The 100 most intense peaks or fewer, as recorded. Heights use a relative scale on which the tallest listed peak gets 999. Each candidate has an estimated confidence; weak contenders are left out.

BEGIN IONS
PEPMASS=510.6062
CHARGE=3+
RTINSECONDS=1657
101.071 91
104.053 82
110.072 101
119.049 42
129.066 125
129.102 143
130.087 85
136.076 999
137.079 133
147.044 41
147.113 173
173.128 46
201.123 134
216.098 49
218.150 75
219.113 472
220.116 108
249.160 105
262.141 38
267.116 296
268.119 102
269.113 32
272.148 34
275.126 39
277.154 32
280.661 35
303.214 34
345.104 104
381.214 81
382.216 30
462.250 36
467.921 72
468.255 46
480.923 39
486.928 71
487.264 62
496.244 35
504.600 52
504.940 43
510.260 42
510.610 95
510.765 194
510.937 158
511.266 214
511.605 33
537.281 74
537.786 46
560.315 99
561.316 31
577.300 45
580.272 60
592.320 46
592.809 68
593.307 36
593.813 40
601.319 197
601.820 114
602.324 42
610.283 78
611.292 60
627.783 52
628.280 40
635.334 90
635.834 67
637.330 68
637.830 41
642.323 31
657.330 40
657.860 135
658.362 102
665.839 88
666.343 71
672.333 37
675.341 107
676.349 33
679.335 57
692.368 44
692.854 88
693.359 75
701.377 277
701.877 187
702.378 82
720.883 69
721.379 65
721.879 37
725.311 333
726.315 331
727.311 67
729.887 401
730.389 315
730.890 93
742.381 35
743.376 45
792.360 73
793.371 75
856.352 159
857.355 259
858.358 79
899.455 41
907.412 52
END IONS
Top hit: AGSLQRELDQERK - 99%
PTMs: none
Formula: C62H108N22O23
Precursor error: +0.7 ppm
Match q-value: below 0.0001
Protein: Tropomyosin 1, alpha (Tpm1, E9Q455)
Observed mass: 1528.797 Da
Order not fixed by the main ion series: Q5-E7, Q10-E11
Fragment assignments:
| m/z | ion |
|---|---|
| 101.071 | a2 |
| 129.066 | b2 |
| 129.102 | y1-H2O |
| 130.087 | y1-NH3 |
| 147.113 | y1 |
| 216.098 | b3 |
| 272.148 | y4-NH3++ |
| 280.661 | y4++ |
| 303.214 | y2 |
| 467.921 | y11+++ |
| 468.255 | y11+++ 13C |
| 486.928 | y12+++ |
| 487.264 | y12+++ 13C |
| 504.600 | prec-H2O+++ |
| 510.610 | prec+++ |
| 560.315 | y4 |
| 561.316 | y4 13C |
| 592.809 | y9-NH3++ |
| 593.307 | y9-NH3++ 13C |
| 593.813 | y9-NH3++ 13C2 |
| 601.319 | y9++ |
| 601.820 | y9++ 13C |
| 602.324 | y9++ 13C2 |
| 657.330 | y5-H2O |
| 657.860 | y10++ |
| 658.362 | y10++ 13C |
| 675.341 | y5 |
| 676.349 | y5 13C |
| 692.368 | y11-H2O++ |
| 701.377 | y11++ |
| 701.877 | y11++ 13C |
| 702.378 | y11++ 13C2 |
| 720.883 | y12-H2O++ |
| 721.379 | y12-H2O++ 13C |
| 721.879 | y12-H2O++ 13C2 |
| 729.887 | y12++ |
| 730.389 | y12++ 13C |
| 730.890 | y12++ 13C2 |
| 742.381 | b7 |
| 899.455 | y7-H2O |
Likely interfering peptide: YMDNDYAK, charge 2, m/z 510.21; its peaks: y2 218.150, y3 381.214, y4 496.244, y5 610.283, y6 725.311, y7 856.352

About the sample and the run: Sample species: Mus musculus. Label-free total protein approach proteomics comparing young (1 month) and aged (22 month) mouse brains. Hippocampus, frontal cortex and cerebellum from five animals per age group were analysed to assess age-related changes in energy metabolism and neurotransmission proteins. Recorded for this sample: strain: C57BL/10J; extract: SDS lysate, MED FASP LysC and trypsin digest. Peptides were produced with trypsin as the protease. MS/MS on Q Exactive HF, fragmentation by HCD.